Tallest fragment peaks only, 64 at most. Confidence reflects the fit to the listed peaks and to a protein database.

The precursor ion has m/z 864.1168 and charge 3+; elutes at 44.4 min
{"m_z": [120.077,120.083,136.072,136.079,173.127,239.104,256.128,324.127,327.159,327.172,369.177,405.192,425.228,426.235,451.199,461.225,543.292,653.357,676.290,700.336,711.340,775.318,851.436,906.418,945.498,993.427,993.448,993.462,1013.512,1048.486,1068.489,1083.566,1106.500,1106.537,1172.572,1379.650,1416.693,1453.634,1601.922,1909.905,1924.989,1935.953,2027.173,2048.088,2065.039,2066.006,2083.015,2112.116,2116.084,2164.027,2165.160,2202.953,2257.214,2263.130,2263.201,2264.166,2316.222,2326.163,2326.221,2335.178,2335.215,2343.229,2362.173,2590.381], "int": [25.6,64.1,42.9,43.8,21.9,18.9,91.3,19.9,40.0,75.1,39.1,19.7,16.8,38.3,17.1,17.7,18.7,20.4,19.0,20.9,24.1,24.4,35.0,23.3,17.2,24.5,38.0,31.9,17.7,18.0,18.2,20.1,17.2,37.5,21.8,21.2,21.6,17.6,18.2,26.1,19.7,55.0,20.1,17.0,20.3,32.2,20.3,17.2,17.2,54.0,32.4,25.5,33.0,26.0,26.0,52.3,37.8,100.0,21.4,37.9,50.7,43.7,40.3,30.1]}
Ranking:
#1 (+42.01)-AAAAVVEFQRAQSLLSTDREASID (prob. 0.90)
Modifications: acetylation on the N-terminus; Formula: C110H180N32O40; Theoretical neutral mass: 2589.3035 Da; Mass error: +9.7 ppm; Share of listed intensity explained: 37%; Bond coverage: 11 of 23; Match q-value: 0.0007; Order taken from the database: A1-A3, E7-R10, A11-L14, T17-E20, I23-D24
Peaks accounted for:
| m/z | ion |
|---|---|
| 120.083 | immonium F |
| 256.128 | b3 |
| 327.172 | b4 |
| 405.192 | y4 |
| 426.235 | b5 |
| 543.292 | b10++ |
| 906.418 | y8 |
| 993.448 | y9 |
| 1106.537 | y10 |
| 1172.572 | b22++ |
| 1416.693 | y13-H2O |
| 2066.006 | y18 |
| 2165.160 | y19 |
| 2257.214 | b21 |
| 2264.166 | y20 |
| 2326.163 | b22-H2O |
| 2335.178 | y21 |

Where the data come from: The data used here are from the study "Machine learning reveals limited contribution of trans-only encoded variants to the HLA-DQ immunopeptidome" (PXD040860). Taxonomy: Homo sapiens. Sample details: run type: fraction series; strain: IHW09013; material: HLA-homozygous B lymphoblastoid cells; medium: RPMI with 15% fetal bovine serum and sodium pyruvate; extract: HLA-DQ-bound peptides (SPVL3 antibody affinity eluate); fraction: RP-HPLC fraction 27. Prep note: protease digestion skipped. Measured on TripleTOF 5600.